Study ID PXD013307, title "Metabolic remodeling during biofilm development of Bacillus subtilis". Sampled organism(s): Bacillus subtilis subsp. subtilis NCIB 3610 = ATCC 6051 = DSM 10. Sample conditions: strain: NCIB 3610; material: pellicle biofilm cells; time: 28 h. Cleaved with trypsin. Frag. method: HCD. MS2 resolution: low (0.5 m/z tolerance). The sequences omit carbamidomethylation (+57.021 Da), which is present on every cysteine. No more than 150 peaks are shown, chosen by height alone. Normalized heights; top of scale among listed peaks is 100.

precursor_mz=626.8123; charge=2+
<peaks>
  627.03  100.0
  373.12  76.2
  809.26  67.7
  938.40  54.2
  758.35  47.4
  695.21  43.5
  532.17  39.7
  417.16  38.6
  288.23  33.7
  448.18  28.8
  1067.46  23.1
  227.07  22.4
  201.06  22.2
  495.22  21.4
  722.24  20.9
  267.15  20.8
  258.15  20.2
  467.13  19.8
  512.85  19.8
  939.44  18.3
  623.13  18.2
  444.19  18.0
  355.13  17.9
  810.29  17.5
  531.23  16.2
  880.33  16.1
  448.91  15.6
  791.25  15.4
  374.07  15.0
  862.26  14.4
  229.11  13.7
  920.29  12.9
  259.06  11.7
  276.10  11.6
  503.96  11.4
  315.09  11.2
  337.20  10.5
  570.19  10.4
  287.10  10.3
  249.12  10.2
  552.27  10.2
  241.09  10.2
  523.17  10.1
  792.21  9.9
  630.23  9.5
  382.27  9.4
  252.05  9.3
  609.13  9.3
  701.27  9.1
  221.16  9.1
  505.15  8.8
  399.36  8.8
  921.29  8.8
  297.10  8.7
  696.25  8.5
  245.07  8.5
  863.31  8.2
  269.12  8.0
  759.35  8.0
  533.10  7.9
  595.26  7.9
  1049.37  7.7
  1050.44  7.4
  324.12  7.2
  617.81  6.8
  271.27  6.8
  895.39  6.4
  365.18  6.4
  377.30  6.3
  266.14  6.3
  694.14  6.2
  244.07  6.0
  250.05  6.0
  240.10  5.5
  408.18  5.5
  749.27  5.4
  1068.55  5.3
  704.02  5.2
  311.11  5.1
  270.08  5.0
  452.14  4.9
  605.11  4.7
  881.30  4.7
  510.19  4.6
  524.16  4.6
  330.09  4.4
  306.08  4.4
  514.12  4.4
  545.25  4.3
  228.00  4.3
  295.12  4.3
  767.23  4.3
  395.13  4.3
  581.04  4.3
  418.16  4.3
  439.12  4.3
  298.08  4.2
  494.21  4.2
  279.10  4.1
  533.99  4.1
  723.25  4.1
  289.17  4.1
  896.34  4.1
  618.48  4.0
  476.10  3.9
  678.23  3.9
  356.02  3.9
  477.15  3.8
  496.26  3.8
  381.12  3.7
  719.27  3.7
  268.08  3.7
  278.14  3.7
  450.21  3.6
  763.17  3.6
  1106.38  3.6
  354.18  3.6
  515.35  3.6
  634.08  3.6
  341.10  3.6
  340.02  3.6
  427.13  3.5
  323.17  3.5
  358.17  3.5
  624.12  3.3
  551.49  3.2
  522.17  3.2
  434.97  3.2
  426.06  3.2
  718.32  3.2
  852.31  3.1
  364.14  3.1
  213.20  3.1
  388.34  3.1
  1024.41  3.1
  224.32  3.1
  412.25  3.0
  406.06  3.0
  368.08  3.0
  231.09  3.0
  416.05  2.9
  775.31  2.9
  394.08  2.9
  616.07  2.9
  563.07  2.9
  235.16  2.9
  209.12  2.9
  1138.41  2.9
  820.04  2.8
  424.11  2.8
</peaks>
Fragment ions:
276.10 → y2 +EK
373.12 → y3 +P
444.19 → y4 +A
531.23 → y5 +S
630.23 → y6 +V
701.27 → y7 +A
758.35 → y8 +G
895.39 → y9 +H
448.18 → y9++
1024.41 → y10 +E
512.85 → y10++
570.19 → y11++ +D
229.11 → b2 +LD
358.17 → b3 +E
495.22 → b4 +H
552.27 → b5 +G
623.13 → b6 +A
722.24 → b7 +V
809.26 → b8 +S
880.33 → b9 +A
1106.38 → b11 +PE
355.13 → y3-H2O
427.13 → y4-NH3
340.02 → b3-H2O
605.11 → b6-H2O
791.25 → b8-H2O
862.26 → b9-H2O
201.06 → a2
330.09 → a3
467.13 → a4
595.26 → a6
617.81 → precursor-H2O++
374.07 → y3 M+1
496.26 → b4 M+1
624.12 → b6 M+1
723.25 → b7 M+1
759.35 → y8 M+1
792.21 → b8-H2O M+1
810.29 → b8 M+1
863.31 → b9-H2O M+1
881.30 → b9 M+1
896.34 → y9 M+1
Candidate: LDEHGAVSAPEK
Confidence: very high, 99%
Not ruled out: -
PTMs: none | Elemental formula: C53H85N15O20 | Precursor error: +0.4 ppm | Explained intensity: 40% | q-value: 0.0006 | Protein's organism: Bacillus subtilis